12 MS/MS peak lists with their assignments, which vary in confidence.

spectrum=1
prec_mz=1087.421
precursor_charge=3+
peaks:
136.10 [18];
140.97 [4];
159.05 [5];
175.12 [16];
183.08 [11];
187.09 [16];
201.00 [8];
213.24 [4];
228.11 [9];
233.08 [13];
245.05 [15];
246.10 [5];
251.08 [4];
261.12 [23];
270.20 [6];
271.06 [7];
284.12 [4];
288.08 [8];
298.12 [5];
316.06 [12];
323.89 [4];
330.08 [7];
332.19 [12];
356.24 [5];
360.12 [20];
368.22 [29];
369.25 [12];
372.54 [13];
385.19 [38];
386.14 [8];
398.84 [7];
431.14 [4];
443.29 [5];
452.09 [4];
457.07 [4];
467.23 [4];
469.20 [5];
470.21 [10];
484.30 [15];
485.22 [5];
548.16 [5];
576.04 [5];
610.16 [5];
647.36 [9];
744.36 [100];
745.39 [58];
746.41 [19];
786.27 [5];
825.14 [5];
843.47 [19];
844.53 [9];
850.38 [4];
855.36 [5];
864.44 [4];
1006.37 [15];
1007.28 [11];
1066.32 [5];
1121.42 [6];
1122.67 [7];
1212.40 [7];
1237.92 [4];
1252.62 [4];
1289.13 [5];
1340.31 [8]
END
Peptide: unknown

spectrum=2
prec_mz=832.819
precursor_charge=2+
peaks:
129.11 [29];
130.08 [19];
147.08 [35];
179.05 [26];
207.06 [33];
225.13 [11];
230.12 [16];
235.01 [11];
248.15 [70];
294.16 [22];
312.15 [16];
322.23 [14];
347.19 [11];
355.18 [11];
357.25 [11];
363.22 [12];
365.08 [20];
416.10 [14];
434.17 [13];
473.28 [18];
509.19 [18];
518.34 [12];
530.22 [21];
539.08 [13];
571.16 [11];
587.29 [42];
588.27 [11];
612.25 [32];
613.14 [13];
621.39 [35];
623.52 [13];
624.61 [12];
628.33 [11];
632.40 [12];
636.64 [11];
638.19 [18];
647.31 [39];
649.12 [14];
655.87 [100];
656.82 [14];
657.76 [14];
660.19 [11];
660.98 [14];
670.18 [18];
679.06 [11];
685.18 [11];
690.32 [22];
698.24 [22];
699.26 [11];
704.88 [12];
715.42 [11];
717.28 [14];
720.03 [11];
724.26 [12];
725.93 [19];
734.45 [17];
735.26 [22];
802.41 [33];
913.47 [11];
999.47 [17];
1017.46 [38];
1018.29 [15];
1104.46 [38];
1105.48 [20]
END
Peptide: ASS[+79.9663]HSSQSQGGGS[+79.9663]VTK (confidence 0.70); AS[+79.9663]SHSSQSQGGGS[+79.9663]VTK (confidence 0.25)
Protein: Prelamin-A/C (Lmna, P48678)
Location: 402-417
Assignments for the leading candidate: 248.15 y2+; 587.29 y7-H3PO4+; 1017.46 y11-H3PO4+; 1104.46 y12-H3PO4+; 621.39 y13-H3PO4++; 147.08 y1+; 802.41 y9-H3PO4+; 129.11 y1-H2O+; 530.22 y6-H3PO4+; 1105.48 y12-H3PO4+ isotope; 365.08 b4-H3PO4+; 473.28 y5-H3PO4+; 230.12 y2-H2O+; 1018.29 y11-H3PO4+ isotope; 539.08 b6-H3PO4+; 347.19 y3+; 628.33 y6+; 685.18 y7+; 715.42 y8-H3PO4+; 571.16 y5+; 588.27 y7-H3PO4+ isotope

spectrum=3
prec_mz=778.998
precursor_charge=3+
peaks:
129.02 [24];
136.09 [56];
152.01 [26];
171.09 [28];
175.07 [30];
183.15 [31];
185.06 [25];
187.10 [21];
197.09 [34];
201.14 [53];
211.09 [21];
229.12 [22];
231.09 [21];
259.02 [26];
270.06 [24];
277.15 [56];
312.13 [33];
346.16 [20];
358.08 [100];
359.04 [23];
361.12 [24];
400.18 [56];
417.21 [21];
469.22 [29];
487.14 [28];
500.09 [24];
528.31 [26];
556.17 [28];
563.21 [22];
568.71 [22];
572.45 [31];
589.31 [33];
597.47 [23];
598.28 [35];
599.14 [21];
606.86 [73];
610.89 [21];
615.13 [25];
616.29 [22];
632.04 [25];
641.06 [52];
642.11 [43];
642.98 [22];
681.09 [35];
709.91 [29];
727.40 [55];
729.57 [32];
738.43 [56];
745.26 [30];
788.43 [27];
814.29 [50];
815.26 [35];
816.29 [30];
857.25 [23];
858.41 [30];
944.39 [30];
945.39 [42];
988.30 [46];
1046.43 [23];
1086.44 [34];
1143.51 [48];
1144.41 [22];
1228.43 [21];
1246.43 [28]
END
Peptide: EVM[+15.9949]ESAVGTSSGSGQSEES[+79.9663]PRK (confidence 0.95)
PTMs: oxidation on M3 and phosphorylation on S19
Monoisotopic mass: 2333.9683 Da
Matched intensity: 32%
Protein: F-box only protein 28 (Fbxo28, Q8BIG4)
Location: 326-347
Assignments: 358.08 b3-H2O+; 738.43 y15-H3PO4++; 400.18 y3+; 727.40 y6-H3PO4+; 201.14 a2+; 814.29 y7-H3PO4+; 598.28 y5-H3PO4+; 572.45 y11-H3PO4++; 709.91 y14-H3PO4++; 469.22 y4-H3PO4+; 487.14 b4-H2O+; 152.01 y2++; 129.02 y1-H2O+; 359.04 b3-H2O+ isotope; 1046.43 b21-H3PO4++; 229.12 b2+; 211.09 b2-H2O+; 610.89 b13-H2O++ or y18+++

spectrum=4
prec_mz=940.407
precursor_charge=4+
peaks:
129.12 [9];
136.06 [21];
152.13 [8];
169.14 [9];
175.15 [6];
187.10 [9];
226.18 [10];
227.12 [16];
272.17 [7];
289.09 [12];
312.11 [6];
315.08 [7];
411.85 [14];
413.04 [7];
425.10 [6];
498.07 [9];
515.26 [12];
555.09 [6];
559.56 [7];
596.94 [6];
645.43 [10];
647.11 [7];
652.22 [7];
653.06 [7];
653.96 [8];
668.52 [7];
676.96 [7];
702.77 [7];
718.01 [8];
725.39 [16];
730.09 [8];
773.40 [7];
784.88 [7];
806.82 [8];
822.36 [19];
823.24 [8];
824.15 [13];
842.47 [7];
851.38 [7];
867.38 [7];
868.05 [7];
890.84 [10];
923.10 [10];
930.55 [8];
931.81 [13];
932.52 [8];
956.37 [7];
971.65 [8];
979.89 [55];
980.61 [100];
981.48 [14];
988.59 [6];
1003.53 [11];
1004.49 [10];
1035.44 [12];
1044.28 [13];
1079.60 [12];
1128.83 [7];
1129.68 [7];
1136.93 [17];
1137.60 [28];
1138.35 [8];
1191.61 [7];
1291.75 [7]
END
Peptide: not identified

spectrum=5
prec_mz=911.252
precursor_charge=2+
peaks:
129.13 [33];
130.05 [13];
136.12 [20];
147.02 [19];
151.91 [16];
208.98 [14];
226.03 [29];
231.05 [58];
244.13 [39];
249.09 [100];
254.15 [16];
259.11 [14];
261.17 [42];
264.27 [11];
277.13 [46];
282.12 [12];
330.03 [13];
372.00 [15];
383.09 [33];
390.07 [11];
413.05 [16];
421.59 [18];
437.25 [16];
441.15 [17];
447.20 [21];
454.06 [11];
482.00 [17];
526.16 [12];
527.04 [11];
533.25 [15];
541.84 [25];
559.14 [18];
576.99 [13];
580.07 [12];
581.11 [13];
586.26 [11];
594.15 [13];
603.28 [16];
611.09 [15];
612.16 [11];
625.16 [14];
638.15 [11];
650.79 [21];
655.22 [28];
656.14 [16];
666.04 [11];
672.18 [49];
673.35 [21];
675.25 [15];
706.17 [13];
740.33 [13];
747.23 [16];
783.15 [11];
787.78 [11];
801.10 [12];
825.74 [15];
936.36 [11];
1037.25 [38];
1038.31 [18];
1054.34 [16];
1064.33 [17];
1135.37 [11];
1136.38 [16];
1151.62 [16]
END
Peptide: EFVS[+79.9663]S[+79.9663]DES[+79.9663]S[+79.9663]SGENK (confidence 0.85); EFVS[+79.9663]S[+79.9663]DES[+79.9663]SS[+79.9663]GENK (confidence 0.10)
PTMs: phosphorylation on S4, phosphorylation on S5, phosphorylation on S8 and phosphorylation on S9
Monoisotopic mass: 1820.4869 Da
Matched intensity: 28%
Protein: FACT complex subunit SSRP1 (Ssrp1, Q08943)
Location: 664-677
Assignments for the leading candidate: 249.09 a2+; 277.13 b2+; 261.17 y2+; 244.13 y2-NH3+; 129.13 y1-H2O+; 447.20 y4+; 147.02 y1+; 603.28 y6-H3PO4+; 259.11 b2-H2O+; 936.36 b7-H2O+; 390.07 y3+

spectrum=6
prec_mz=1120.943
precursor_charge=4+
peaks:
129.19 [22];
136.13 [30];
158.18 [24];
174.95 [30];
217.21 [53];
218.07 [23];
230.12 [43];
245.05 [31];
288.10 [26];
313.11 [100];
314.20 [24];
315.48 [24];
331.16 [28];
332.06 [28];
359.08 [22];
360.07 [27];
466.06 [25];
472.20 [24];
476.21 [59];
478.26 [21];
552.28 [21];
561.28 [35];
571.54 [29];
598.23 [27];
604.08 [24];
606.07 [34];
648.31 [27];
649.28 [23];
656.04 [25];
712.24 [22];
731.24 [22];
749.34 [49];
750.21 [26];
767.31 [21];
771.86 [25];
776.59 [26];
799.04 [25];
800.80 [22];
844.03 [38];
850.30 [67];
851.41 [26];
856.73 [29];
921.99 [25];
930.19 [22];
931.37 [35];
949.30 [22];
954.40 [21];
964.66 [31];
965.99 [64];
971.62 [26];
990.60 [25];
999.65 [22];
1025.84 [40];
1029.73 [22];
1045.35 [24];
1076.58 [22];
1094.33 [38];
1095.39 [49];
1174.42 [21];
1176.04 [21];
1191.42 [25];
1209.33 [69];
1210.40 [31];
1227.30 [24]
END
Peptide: not identified

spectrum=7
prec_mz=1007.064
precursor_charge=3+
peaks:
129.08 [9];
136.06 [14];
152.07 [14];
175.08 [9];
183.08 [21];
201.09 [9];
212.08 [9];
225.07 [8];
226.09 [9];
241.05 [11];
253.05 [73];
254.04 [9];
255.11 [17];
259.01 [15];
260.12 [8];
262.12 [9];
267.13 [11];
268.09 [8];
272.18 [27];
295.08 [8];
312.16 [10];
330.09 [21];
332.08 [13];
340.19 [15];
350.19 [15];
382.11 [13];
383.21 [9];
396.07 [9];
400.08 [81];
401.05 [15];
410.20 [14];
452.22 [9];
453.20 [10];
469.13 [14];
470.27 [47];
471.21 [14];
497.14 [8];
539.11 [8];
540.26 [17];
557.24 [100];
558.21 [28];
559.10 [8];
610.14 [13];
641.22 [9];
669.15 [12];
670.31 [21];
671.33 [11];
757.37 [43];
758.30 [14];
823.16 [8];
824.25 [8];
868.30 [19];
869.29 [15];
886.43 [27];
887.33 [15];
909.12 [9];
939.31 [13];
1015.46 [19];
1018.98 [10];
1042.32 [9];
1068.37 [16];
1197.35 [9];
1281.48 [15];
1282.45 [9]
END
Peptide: DHFPIEEAEEEDTS[+79.9663]S[+79.9663]QEESISPTPR (confidence 0.45); DHFPIEEAEEEDT[+79.9663]SS[+79.9663]QEESISPTPR (confidence 0.25); DHFPIEEAEEEDT[+79.9663]S[+79.9663]SQEESISPTPR (confidence 0.25)
Protein: Protein TANC1 (Tanc1, Q0VGY8)
Location: 1449-1473
Assignments for the leading candidate: 557.24 y5+; 400.08 b3+; 253.05 b2+; 470.27 y4+; 757.37 y7+; 558.21 y5+ isotope; 886.43 y8+; 272.18 y2+; 670.31 y6+; 1015.46 y9+; 868.30 b7+; 540.26 y5-NH3+; 255.11 y2-NH3+; 1068.37 b9+; 401.05 b3+ isotope; 887.33 y8+ isotope; 758.30 y7+ isotope; 471.21 y4+ isotope; 469.13 a4+; 382.11 b3-H2O+; 939.31 b8+ or b15++; 610.14 b5+; 671.33 y6+ isotope; 453.20 y4-NH3+; 452.22 y4-H2O+; 175.08 y1+; 225.07 a2+; 539.11 y5-H2O+; 497.14 b4+

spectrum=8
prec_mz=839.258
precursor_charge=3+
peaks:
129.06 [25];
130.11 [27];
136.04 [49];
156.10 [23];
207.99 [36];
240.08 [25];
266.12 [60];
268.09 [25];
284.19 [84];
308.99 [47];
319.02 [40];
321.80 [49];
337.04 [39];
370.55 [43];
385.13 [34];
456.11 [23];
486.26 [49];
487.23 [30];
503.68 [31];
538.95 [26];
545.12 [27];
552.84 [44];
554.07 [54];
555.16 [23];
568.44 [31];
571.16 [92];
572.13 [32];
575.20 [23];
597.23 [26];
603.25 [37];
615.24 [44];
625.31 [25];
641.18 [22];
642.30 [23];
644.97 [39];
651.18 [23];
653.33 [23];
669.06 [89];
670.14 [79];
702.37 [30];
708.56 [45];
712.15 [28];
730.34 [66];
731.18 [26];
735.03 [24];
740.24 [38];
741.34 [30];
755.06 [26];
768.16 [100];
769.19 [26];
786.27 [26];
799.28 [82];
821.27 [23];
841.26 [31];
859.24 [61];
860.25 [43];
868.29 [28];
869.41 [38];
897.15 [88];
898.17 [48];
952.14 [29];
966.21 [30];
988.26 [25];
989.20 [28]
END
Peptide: unknown

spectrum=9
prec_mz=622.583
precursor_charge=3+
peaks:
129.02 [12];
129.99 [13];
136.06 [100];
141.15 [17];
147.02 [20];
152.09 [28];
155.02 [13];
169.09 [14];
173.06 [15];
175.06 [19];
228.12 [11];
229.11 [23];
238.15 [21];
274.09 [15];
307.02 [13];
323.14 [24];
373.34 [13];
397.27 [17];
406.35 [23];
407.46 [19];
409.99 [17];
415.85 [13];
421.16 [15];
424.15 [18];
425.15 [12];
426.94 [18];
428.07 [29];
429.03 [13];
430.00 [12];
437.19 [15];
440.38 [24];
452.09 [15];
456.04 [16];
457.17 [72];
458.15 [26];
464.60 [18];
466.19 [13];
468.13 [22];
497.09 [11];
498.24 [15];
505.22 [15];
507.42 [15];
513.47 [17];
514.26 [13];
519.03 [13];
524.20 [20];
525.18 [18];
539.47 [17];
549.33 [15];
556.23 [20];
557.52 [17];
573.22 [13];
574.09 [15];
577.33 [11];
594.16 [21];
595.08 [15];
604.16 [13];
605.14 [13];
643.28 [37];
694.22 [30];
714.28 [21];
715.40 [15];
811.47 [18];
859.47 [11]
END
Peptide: RNSS[+79.9663]S[+79.9663]PVS[+79.9663]PASVPGQR (confidence 0.45); RNS[+79.9663]SS[+79.9663]PVS[+79.9663]PASVPGQR (confidence 0.45); RNS[+79.9663]S[+79.9663]SPVS[+79.9663]PASVPGQR (confidence 0.05)
Protein: Probable E3 ubiquitin-protein ligase IRF2BPL (Irf2bpl, Q8K3X4)
Location: 634-649
Assignments for the leading candidate: 136.06 b2++; 457.17 y4+; 643.28 y6+; 458.15 y4+ isotope; 406.35 y8++; 594.16 b5-H3PO4+; 714.28 y7+; 556.23 y5+; 175.06 y1+; 811.47 y8+; 539.47 y10++; 129.02 a1+

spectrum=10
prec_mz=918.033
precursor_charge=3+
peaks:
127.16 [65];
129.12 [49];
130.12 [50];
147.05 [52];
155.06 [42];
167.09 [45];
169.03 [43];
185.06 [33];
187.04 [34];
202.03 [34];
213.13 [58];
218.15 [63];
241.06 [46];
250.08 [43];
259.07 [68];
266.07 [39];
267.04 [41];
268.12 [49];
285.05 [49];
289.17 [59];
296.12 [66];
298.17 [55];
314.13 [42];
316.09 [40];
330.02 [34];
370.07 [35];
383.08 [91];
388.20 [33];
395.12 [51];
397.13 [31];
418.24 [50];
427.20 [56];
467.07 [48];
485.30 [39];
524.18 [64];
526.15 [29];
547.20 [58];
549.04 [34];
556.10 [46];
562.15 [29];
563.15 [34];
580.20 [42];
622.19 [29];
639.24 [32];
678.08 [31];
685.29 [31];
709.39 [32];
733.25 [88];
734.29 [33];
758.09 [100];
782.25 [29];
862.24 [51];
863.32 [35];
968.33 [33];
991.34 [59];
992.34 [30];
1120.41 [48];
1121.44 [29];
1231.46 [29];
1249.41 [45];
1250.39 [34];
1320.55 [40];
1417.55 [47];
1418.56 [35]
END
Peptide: none found

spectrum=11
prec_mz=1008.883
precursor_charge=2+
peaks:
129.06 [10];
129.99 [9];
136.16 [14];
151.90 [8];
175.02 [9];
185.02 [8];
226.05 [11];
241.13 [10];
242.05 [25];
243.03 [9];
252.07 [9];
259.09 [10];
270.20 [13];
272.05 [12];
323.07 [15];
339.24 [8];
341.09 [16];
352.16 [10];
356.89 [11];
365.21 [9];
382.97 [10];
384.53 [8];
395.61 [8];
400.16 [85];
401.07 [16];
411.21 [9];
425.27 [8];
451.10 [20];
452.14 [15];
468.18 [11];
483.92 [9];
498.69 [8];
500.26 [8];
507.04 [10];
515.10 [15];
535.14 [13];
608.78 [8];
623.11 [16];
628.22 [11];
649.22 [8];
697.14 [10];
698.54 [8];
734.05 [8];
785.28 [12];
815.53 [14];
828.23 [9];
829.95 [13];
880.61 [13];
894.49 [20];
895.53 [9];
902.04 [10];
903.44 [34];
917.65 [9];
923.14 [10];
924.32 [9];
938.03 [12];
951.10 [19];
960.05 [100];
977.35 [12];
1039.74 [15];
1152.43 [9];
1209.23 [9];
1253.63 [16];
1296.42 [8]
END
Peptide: S[+79.9663]SLAETLDS[+79.9663]TGS[+79.9663]LDPQR (confidence 0.15); S[+79.9663]SLAETLDST[+79.9663]GS[+79.9663]LDPQR (confidence 0.10); SS[+79.9663]LAETLDS[+79.9663]TGS[+79.9663]LDPQR (confidence 0.10); SS[+79.9663]LAETLDST[+79.9663]GS[+79.9663]LDPQR (confidence 0.05)
Assignments for the leading candidate: 960.05 prec-H3PO4++; 400.16 y3+; 341.09 b4-H3PO4+; 401.07 y3+ isotope; 515.10 y4+; 270.20 b3-H3PO4+; 628.22 y5+; 175.02 y1+; 411.21 a4+

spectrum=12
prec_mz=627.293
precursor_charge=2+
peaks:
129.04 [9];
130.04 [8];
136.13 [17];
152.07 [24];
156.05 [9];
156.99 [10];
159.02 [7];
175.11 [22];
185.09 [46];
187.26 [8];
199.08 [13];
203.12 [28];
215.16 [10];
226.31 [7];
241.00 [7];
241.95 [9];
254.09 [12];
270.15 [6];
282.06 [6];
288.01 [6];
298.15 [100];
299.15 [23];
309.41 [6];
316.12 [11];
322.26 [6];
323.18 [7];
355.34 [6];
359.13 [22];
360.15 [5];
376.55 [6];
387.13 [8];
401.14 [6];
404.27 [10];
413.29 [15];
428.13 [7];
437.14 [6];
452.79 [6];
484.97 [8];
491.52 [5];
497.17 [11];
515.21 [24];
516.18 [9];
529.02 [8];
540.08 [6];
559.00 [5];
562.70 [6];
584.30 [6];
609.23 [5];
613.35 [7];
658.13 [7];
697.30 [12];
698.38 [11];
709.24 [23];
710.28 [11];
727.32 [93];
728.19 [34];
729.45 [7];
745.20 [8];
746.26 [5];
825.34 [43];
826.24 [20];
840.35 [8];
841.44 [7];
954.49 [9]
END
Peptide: TTLLPDSS[+79.9663]PSR (confidence 0.90); TTLLPDS[+79.9663]SPSR (confidence 0.05)
PTMs: phosphorylation on S8
Monoisotopic mass: 1252.5700 Da
Matched intensity: 56%
Protein: NHS-like protein 1 (Nhsl1, Q8CAF4)
Location: 1169-1179
Assignments for the leading candidate: 298.15 b3-H2O+; 727.32 y7-H3PO4+; 185.09 b2-H2O+; 825.34 y7+; 728.19 y6+; 203.12 b2+; 515.21 y5-H3PO4+; 359.13 y3+; 175.11 y1+; 826.24 y7+ isotope; 413.29 y7++; 316.12 b3+; 404.27 y7-H2O++; 156.99 y1-H2O+; 516.18 y5-H3PO4+ isotope; 840.35 y8-H3PO4+; 428.13 y4-H3PO4+; 401.14 a4+; 360.15 y3+ isotope

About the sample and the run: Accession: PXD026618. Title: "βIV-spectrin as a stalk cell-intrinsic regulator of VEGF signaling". Species sampled: Mus musculus. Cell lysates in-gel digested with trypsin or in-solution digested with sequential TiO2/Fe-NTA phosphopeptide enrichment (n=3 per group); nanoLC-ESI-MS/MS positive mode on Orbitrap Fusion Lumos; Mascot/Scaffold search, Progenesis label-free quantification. The instrument in this experiment was Orbitrap Fusion Lumos. MS2 resolution: low (0.5 m/z tolerance).